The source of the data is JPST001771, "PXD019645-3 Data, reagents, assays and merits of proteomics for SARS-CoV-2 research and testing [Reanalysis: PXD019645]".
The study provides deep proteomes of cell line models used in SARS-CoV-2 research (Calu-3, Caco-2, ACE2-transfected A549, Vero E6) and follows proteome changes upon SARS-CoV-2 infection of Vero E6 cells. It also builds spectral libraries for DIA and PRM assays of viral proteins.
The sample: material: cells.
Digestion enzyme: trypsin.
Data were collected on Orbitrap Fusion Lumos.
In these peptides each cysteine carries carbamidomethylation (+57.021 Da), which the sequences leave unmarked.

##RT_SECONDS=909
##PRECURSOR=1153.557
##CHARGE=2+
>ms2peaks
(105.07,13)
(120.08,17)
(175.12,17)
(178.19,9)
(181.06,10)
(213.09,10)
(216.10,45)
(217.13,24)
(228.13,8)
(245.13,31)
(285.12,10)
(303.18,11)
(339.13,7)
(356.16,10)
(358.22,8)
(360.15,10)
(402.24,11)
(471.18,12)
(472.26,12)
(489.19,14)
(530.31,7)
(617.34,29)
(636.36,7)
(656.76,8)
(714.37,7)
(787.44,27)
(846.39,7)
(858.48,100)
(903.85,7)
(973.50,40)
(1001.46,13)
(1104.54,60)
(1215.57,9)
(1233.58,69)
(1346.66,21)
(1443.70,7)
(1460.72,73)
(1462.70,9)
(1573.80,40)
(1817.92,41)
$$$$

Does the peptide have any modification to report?
No modifications to list.

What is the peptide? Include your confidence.
SQSADPFLNLEMDAGISNIQR (prob. 0.99)

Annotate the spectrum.
immonium F = 120.08; y1 = 175.12; internal-DP = 213.09; b2 = 216.10; internal-PF-CO = 217.13; internal-LN = 228.13; internal-PF = 245.13; b3-H2O = 285.12; y2 = 303.18; b4-H2O = 356.16; internal-DPF = 360.15; b5-H2O = 471.18; internal-PFLN = 472.26; b5 = 489.19; y4 = 530.31; y5 = 617.34; y7 = 787.44; y8 = 858.48; y9 = 973.50; y10 = 1104.54; y11-H2O = 1215.57; y11 = 1233.58; y13-NH3 = 1443.70; y13 = 1460.72; y14 = 1573.80; y16 = 1817.92

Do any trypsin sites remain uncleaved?
None were missed.